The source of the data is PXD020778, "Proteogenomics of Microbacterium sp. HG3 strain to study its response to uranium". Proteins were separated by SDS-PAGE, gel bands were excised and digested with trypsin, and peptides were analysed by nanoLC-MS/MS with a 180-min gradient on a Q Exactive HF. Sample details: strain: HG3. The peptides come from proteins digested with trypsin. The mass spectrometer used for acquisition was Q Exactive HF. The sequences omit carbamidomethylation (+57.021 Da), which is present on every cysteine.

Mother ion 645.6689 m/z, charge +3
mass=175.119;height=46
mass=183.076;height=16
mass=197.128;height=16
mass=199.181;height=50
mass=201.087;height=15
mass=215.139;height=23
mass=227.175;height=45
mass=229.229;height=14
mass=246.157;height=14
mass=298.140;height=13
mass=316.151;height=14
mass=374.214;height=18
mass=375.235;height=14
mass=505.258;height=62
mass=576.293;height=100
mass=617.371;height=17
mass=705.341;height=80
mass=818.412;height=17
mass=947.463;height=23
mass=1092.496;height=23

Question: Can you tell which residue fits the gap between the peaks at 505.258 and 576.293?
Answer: Gap: 71.035 | Match: alanine (A) | Residue mass: 71.037

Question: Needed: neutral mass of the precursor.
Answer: First m/z − 1.00728, then × 3: 1933.985 Da.

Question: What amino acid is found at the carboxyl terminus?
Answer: R = arginine.

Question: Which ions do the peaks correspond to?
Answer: 175.119 = y1 +R, 246.157 = y2 +A, 374.214 = y3 +Q, 505.258 = y4 +M, 576.293 = y5 +A, 705.341 = y6 +E, 818.412 = y7 +I, 947.463 = y8 +E, 227.175 = b2 +IL, 199.181 = a2, 183.076 = int(AE-H2O), 201.087 = int(AE), 298.140 = int(LDS-H2O), 316.151 = int(LDS)

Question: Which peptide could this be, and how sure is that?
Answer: ILLDSLDFAEIEAMQAR
Confidence: 0.99